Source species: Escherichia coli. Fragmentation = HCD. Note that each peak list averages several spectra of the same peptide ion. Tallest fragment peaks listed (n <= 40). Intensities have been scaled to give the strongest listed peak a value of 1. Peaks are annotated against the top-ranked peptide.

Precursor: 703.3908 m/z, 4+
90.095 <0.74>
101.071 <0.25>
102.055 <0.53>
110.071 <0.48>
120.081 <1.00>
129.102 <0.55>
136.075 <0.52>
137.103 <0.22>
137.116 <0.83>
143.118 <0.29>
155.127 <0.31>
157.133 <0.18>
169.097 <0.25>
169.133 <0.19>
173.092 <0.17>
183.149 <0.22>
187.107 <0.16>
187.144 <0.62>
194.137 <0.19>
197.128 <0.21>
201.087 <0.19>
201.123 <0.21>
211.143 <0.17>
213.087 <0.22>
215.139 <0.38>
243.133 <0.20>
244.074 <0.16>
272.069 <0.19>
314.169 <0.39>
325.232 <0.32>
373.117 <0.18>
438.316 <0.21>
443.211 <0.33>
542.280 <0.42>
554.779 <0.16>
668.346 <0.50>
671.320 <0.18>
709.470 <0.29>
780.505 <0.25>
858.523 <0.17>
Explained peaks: 155.13 = y1, 325.23 = y3, 438.32 = y4, 709.47 = y7, 780.51 = y8, 668.35 = b6, 137.12 = y1-H2O, 101.07 = immonium Q, 102.06 = immonium E, 110.07 = immonium H
Likeliest peptide: MGK(+8.01)TEIIAETGAGQHGVASALASALLGLK(+8.01)
ID confidence: tentative